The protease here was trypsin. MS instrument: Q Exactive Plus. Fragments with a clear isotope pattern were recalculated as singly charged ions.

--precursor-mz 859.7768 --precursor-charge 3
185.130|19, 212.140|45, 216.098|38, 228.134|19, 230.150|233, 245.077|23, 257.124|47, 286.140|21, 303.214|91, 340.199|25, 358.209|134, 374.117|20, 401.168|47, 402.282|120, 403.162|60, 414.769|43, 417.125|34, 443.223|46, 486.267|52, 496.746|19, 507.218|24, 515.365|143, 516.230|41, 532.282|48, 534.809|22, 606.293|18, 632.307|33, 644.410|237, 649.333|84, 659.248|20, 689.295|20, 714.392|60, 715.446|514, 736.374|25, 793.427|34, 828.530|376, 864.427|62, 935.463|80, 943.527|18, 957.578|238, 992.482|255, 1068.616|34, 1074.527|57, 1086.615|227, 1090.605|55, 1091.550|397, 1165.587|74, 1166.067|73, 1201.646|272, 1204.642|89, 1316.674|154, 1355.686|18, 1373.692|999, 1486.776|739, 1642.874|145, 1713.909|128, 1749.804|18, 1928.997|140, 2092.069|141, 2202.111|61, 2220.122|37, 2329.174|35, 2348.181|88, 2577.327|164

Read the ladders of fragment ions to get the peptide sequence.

The 3+ precursor at m/z 859.7768 corresponds to a neutral mass of 2576.309 Da.

We read the y series from the C-terminus, starting from water plus a proton (19.018):
y2 303.214: +284.196 = tentatively K + R, order unknown
y3 402.282: +99.068 = V
y4 515.365: +113.083 = L/I
y5 644.410: +129.045 = E
y6 715.446: +71.036 = A
y7 828.530: +113.084 = L/I
y8 957.578: +129.048 = E
y9 1086.615: +129.037 = E
y10 1201.646: +115.031 = D
y11 1316.674: +115.028 = D
y12 1373.692: +57.018 = G
y13 1486.776: +113.084 = L/I
y 1642.874: +156.098 = tentatively R, or G + V, order unknown
y 1713.909: +71.035 = A
y 1928.997: +215.088 = tentatively N + T, or Q + S, order unknown
y 2092.069: +163.072 = Y
y 2220.122: +128.053 = Q
y 2348.181: +128.059 = Q
Taking the last y ion from MH+ leaves 229.13 = tentatively K + T, order unknown

b ions, from the N-terminus, starting at a proton (1.007):
b2 230.150: +229.143 = tentatively K + T, order unknown
b3 358.209: +128.059 = Q
b4 486.267: +128.058 = Q
b5 649.333: +163.066 = Y
b6 736.374: +87.041 = S
b7 864.427: +128.053 = Q
b8 935.463: +71.036 = A
b9 992.482: +57.019 = G
b10 1091.550: +99.068 = V
b11 1204.642: +113.092 = L/I
b 1749.804: +545.162 = an unread stretch

Reading, N- to C-terminus: [229.143 Da]QQYSQAGVLGDDEELAELV[284.196 Da] (unresolved stretches are given as masses). Read L as L or I.

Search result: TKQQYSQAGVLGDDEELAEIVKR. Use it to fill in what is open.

TK accounts for the 229.143 gap (calc. 229.143).
KR accounts for the 284.196 gap (calc. 284.196).
Calculated mass 2576.308 Da; observed 2576.309 Da.

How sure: 0.99
Assigned peaks: y12 = 1373.692 | y13 = 1486.776 | y6 = 715.446 | b10 = 1091.550 | y7 = 828.530 | y10 = 1201.646 | b9 = 992.482 | y8 = 957.578 | y5 = 644.410 | b2 = 230.150 | y9 = 1086.615 | parent = 2577.327 | y11 = 1316.674 | y15 = 1642.874 | y4 = 515.365 | y19 = 2092.069 | y18 = 1928.997 | b3 = 358.209 | y16 = 1713.909 | y3 = 402.282 | y2 = 303.214 | b11 = 1204.642 | y21 = 2348.181 | b5 = 649.333 | b8 = 935.463 | y21-18^2+ = 1165.587 | y21-17^2+ = 1166.067 | b7 = 864.427 | y20-18 = 2202.111 | b10-17 = 1074.527 | b4 = 486.267 | int(LGDD) = 401.168 | int(QQ) = 257.124 | b2-18 = 212.140 | y7^2+ = 414.769 | int(SQ) = 216.098 | y20 = 2220.122 | y9-18 = 1068.616 | int(GDDE) = 417.125 | y14^2+ = 793.427 | b5-17 = 632.307 | b6 = 736.374 | b3-18 = 340.199 | int(QQYS) = 507.218 | int(DE) = 245.077 | y9-18^2+ = 534.809 | int(LGD) = 286.140 | int(DEE) = 374.117 | int(AGV) = 228.134 | int(LA) = 185.130 | b9^2+ = 496.746 | b16 = 1749.804 | y12-18 = 1355.686